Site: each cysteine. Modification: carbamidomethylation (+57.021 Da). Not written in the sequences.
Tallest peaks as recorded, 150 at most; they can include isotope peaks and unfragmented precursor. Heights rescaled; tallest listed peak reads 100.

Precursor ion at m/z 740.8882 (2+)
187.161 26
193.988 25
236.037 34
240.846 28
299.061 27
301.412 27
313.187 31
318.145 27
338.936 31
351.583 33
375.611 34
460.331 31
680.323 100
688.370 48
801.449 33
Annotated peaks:
* 313.187 = b3
* 680.323 = y7
* 688.370 = b6
* 801.449 = b7
Shortlist:
1. LAQFVELPFTSASA, probability 60%
Measured neutral mass: 1479.762 Da

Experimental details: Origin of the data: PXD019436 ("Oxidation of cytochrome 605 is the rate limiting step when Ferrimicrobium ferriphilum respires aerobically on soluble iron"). Source organism: Ferrimicrobium acidiphilum DSM 19497. The sample: strain: DSM 19497; material: cells. Cleavage enzyme: trypsin. The spectra come from Orbitrap Fusion, and fragmentation was by HCD.